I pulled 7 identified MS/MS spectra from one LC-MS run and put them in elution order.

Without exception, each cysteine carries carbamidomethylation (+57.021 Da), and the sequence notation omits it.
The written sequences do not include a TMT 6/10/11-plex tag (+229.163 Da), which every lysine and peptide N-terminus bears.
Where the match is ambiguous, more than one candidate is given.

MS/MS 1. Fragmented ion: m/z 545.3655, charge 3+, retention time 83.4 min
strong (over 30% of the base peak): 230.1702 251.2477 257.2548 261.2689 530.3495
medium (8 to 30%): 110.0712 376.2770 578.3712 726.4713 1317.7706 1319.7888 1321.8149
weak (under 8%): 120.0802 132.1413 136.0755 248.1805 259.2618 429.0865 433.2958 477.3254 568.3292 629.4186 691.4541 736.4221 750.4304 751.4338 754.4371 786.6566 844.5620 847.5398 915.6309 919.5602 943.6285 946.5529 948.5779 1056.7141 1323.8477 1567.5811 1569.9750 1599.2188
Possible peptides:
  KVTGVITTK	0.90
Error: -0.0 ppm
Observed mass: 1633.075 Da
Stretches of unproven order: K1-V2
Labelled peaks:
- tag ion, 230.1702
- y1, 376.2770
- y2, 477.3254
- y3, 578.3712
- y4, 691.4541
- b4, 844.5620
- y6, 847.5398
- a5, 915.6309
- b5, 943.6285
- y7, 948.5779
- b6, 1056.7141

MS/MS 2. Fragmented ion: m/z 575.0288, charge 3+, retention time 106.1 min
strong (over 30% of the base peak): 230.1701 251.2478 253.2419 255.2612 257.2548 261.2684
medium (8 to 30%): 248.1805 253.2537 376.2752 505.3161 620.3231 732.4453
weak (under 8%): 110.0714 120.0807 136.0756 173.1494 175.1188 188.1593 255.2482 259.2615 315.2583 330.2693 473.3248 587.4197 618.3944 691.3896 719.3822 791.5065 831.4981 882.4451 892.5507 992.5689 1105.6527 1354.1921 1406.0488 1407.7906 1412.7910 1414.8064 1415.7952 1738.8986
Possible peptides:
  KGFTVNIEK	0.90
Error: -0.2 ppm
Observed mass: 1722.065 Da
Stretches of unproven order: G2-F3
Labelled peaks:
- imm(F), 120.0807
- y1, 376.2752
- y2, 505.3161
- b1, 587.4197
- y3, 618.3944
- y4, 732.4453
- b3, 791.5065
- y5, 831.4981
- b4, 892.5507
- b6, 1105.6527

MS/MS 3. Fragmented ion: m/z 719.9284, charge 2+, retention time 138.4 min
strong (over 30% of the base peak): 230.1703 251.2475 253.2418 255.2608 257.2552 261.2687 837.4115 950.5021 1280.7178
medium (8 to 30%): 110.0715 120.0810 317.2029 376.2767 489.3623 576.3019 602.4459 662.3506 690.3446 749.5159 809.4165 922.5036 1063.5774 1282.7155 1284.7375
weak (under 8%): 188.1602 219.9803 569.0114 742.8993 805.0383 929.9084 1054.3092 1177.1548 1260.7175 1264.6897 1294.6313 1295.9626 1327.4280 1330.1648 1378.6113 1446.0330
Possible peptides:
  SVCNFLIK	0.99
Error: +0.2 ppm
Observed mass: 1437.842 Da
Stretches of unproven order: V2-C3
Labelled peaks:
- imm(F), 120.0810
- tag ion, 230.1703
- b1, 317.2029
- y1, 376.2767
- y2, 489.3623
- b3, 576.3019
- y3, 602.4459
- a4, 662.3506
- b4, 690.3446
- y4, 749.5159
- a5, 809.4165
- b5, 837.4115
- a6, 922.5036
- b6, 950.5021
- b7, 1063.5774

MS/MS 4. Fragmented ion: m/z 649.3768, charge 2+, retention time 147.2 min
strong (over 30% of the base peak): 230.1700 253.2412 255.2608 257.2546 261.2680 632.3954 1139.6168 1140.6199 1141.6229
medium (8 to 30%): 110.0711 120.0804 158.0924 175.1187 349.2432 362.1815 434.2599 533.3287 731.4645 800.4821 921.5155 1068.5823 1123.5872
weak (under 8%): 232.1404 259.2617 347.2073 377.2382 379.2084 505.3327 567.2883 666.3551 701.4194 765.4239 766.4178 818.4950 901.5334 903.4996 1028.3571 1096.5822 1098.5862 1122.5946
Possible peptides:
  FGVVVSTFGR	0.99
Error: -0.2 ppm
Observed mass: 1296.739 Da
Stretches of unproven order: none
Labelled peaks:
- imm(F), 120.0804
- y1-NH3, 158.0924
- y1, 175.1187
- tag ion, 230.1700
- y2, 232.1404
- a1, 349.2432
- y3-NH3, 362.1815
- b1, 377.2382
- y3, 379.2084
- b2, 434.2599
- a3, 505.3327
- b3, 533.3287
- y5, 567.2883
- b4, 632.3954
- y6, 666.3551
- b5, 731.4645
- y7, 765.4239
- b6-H2O, 800.4821
- b6, 818.4950
- b7-H2O, 901.5334
- y9-H2O, 903.4996
- y9, 921.5155

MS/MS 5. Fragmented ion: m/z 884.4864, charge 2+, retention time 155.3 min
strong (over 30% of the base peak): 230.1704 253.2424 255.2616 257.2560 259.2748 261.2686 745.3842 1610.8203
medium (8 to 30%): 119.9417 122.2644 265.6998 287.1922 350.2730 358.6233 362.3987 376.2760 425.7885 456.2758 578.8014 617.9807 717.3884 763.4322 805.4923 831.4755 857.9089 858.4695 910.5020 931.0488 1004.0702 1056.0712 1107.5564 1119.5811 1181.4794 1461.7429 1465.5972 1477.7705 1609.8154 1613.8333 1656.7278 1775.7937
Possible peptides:
  GIGQCIFNCLK	0.90
Error: +0.3 ppm
Observed mass: 1766.958 Da
Stretches of unproven order: I2-C5, C9-L10
Labelled peaks:
- tag ion, 230.1704
- b1, 287.1922
- y1, 376.2760
- a5, 717.3884
- b5, 745.3842
- y4, 763.4322
- b6, 858.4695
- y5, 910.5020
- b8, 1119.5811

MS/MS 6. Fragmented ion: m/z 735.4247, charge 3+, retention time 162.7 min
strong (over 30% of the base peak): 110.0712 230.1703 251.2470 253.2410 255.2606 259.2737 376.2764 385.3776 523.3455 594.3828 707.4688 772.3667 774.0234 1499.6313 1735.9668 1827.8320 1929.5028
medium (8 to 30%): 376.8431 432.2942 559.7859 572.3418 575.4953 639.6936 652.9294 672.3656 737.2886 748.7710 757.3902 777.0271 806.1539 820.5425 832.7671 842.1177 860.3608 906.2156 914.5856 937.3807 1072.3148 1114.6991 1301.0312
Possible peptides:
  GHFTANQASQILLAFK	0.90
Error: +0.2 ppm
Observed mass: 2203.252 Da
Stretches of unproven order: G1-T4, A5-I11
Labelled peaks:
- imm(H), 110.0712
- tag ion, 230.1703
- y1, 376.2764
- y2, 523.3455
- y3, 594.3828
- b4, 672.3656
- y4, 707.4688
- y5, 820.5425

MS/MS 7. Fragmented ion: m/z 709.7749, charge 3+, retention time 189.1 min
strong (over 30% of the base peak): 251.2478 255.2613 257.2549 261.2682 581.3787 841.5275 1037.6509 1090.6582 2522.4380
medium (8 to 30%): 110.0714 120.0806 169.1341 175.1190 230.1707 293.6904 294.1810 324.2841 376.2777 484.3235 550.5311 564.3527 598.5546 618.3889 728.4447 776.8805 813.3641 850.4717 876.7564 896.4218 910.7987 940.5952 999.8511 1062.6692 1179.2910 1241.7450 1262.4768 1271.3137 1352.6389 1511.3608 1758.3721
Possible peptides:
  DKLAGFPVLFPPVIR	0.99
Error: +0.3 ppm
Observed mass: 2126.303 Da
Stretches of unproven order: D1-A4, G5-F6, P12-I14
Labelled peaks:
- imm(F), 120.0806
- y1, 175.1190
- tag ion, 230.1707
- int PPV, 294.1810
- y4, 484.3235
- y5-NH3, 564.3527
- y5, 581.3787
- y6, 728.4447
- y7, 841.5275
- y8, 940.5952
- y9, 1037.6509
- a6, 1062.6692
- b6, 1090.6582
- y11, 1241.7450

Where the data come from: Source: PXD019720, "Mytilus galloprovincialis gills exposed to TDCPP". Sampled organism(s): Mytilus galloprovincialis. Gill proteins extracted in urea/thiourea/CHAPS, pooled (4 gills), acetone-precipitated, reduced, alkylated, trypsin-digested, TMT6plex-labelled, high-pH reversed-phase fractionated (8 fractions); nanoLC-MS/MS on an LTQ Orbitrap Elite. Experimental condition: run type: fraction series; material: gills; mixed conditions: control, solvent control (acetone) and TDCPP 10 µg/L at 7 and 28 days; extract: high pH reversed-phase peptide fraction; fraction: fraction 8. Proteolytic enzyme: trypsin. The instrument in this experiment was LTQ Orbitrap Elite.